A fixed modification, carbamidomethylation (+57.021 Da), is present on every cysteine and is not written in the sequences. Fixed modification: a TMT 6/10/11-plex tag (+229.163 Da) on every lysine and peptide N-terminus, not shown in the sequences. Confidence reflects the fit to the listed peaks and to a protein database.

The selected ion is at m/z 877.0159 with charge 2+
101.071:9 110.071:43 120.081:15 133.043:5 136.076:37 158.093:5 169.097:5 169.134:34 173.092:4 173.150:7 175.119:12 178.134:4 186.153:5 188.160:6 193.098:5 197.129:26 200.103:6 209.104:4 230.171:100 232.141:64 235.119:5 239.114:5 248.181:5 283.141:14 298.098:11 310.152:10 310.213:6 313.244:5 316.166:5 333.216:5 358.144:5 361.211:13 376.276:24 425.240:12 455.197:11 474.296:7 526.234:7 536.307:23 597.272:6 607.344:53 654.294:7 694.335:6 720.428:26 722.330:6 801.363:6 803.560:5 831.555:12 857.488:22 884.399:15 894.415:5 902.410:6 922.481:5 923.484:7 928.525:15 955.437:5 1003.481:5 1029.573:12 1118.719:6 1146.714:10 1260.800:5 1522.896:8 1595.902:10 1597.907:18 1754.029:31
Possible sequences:
* MLKPAFIFDGR	99%
Mods: only the fixed ones; Formula: C77[13C]8H135N17[15N]2O18S; Monoisotopic mass: 1752.0162 Da; Share of listed intensity explained: 29%; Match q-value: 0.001; Source protein: UDP-glucose 6-dehydrogenase (UGDH, O60701); Residues: 432-442
Explained peaks:
- y_1, 175.119
- y_2, 232.141
- y_8, 922.481
- b_1, 361.211
- b_2, 474.296
- b_3, 831.555
- b_6, 1146.714
- y_1-NH3, 158.093
- a_1, 333.216
- a_3, 803.560
- a_6, 1118.719
- Imm-F, 120.081
- intact tag, 230.171

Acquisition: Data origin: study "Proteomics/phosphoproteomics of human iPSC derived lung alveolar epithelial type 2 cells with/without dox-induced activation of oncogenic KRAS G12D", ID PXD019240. Species of origin: Homo sapiens. Recorded for this sample: strain: iPSC line with NKX2-1 GFP and SFTPC tdTomato reporters; material: iPSC-derived alveolar epithelial type 2 cells; genotype: doxycycline-inducible KRAS G12D in AAVS1; extract: whole proteome; tmt mix: doxycycline vs vehicle. Protease for the digest: trypsin. Instrument for these spectra: Q Exactive HF-X. Peaks come from MaxQuant's processed lists, in which most multiply charged fragments are given as 1+.